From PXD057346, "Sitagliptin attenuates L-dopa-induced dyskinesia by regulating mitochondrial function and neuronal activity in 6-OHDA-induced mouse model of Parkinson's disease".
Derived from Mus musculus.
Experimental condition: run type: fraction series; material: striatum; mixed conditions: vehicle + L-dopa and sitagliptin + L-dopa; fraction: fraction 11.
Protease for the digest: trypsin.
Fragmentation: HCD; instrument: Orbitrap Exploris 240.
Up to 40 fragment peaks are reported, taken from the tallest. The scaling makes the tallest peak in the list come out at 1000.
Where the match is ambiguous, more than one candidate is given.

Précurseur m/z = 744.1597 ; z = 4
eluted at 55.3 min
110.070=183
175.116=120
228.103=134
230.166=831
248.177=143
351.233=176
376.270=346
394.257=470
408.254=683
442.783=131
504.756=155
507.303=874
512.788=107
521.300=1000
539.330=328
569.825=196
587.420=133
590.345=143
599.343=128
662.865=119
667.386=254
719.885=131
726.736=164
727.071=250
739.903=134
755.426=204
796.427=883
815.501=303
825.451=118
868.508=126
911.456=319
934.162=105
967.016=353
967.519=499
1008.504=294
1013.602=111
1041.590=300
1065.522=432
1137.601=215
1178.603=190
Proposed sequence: (tmt)-K(tmt)NNPEPWNK(tmt)LGPN(deam)EQYK(tmt)
Certainty: confident, 99%
Modifications: a TMT 6/10/11-plex tag on the N-terminus, a TMT 6/10/11-plex tag on K1, a TMT 6/10/11-plex tag on K9, deamidation on N13 and a TMT 6/10/11-plex tag on K17 | Calculated mass: 2972.6531 Da | Bonds covered: 15 of 16 | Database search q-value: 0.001 | Protein match: Cytochrome c oxidase subunit NDUFA4 (Ndufa4, Q62425) | Protein positions: 48-64 | Residues whose order the peaks leave open: P4-E5
Labelled peaks:
mz,ion
230.166,cleaved tag
351.233,b2++
376.270,y1
408.254,b3++
504.756,y6++
512.788,b5-NH3++
521.300,b5++
539.330,y2
569.825,b6++
587.420,b1
599.343,b9+++
662.865,b7++
667.386,y3
719.885,b8++
726.736,b13+++
727.071,b13+++ iso1
739.903,parent-NH3++++
755.426,int. PWNK(tmt)
796.427,y4
815.501,b3
825.451,y10++
868.508,int. PWNK(tmt)L
911.456,y5
967.016,y12++
967.519,y12++ iso1
1008.504,y6
1013.602,a5
1041.590,b5
1065.522,y7
1178.603,y8